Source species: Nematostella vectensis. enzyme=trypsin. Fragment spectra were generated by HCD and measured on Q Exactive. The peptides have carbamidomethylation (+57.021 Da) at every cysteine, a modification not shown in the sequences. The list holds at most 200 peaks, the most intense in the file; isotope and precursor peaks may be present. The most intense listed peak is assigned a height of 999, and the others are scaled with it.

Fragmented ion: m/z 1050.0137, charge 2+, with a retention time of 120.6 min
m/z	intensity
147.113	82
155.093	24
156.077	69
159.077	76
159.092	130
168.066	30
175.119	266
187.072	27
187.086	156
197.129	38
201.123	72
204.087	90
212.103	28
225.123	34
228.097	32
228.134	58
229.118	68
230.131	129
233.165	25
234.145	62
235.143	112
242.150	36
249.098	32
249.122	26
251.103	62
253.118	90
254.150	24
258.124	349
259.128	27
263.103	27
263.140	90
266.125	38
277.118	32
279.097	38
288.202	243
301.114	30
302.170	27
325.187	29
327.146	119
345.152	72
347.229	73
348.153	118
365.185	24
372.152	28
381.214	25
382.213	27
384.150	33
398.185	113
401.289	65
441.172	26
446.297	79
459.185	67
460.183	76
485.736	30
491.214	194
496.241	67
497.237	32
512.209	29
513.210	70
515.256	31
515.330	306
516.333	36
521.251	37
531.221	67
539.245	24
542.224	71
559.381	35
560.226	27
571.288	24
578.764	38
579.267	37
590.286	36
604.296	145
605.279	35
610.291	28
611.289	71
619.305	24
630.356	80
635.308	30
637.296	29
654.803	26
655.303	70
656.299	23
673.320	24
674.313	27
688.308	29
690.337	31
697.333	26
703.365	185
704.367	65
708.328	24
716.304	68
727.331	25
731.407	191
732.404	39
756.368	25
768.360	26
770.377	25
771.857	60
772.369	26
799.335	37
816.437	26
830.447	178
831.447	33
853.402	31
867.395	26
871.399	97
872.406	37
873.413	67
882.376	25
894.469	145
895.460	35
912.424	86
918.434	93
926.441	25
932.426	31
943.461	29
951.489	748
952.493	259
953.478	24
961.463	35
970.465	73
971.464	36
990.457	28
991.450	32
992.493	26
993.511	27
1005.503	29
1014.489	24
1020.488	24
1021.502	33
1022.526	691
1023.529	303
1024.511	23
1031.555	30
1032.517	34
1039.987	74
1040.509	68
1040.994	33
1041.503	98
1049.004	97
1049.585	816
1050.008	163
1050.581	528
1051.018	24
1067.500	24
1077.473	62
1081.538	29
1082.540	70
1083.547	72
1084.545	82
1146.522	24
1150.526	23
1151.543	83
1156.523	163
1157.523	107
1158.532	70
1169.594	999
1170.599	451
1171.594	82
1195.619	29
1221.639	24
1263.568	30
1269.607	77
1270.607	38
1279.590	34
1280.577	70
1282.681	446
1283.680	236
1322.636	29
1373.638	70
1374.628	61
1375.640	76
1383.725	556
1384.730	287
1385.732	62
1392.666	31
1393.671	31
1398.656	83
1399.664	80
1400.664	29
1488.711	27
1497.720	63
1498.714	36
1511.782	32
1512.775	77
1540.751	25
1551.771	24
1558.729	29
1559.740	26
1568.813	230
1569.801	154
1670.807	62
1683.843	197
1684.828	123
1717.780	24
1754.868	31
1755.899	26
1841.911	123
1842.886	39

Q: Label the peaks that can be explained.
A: 1169.594: y_10, 951.489: y_8, 1022.526: y_9, 1383.725: y_12, 1170.599: y_10 isotope, 1282.681: y_11, 258.124: b_2, 515.330: y_4, 1023.529: y_9 isotope, 1384.730: y_12 isotope, 175.119: y_1, 952.493: y_8 isotope, 288.202: y_2, 1283.680: y_11 isotope, 1568.813: y_14, 1683.843: y_15, 731.407: y_6, 1050.008: precursor^2+, 894.469: y_7, 159.092: W immonium, 230.131: a_2, 1841.911: y_17, 327.146: b_3-H2O, 398.185: b_4-H2O, 1041.503: precursor-NH3^2+, 912.424: b_9-H2O, 1171.594: y_10 2nd isotope, 630.356: y_5, 159.077: internal SA, 460.183: internal WSAD, 345.152: b_3, 513.210: b_5-H2O, 716.304: b_7, 531.221: b_5, 401.289: y_3, 1385.732: y_12 2nd isotope, 228.134: internal NL, 799.335: b_8-H2O, 516.333: y_4 isotope, 1511.782: y_13, 1754.868: y_16, 301.114: internal DGQ, 1005.503: y_9-NH3, 688.308: a_7, 372.152: internal ADGQ, 259.128: b_2 isotope, 187.072: internal AD, 1551.771: y_14-NH3, 1014.489: y_18^2+

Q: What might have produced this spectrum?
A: AWSADGQTLFAGYTDNLIR (prob. 0.99)

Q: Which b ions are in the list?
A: b2, b3, b5 and b7.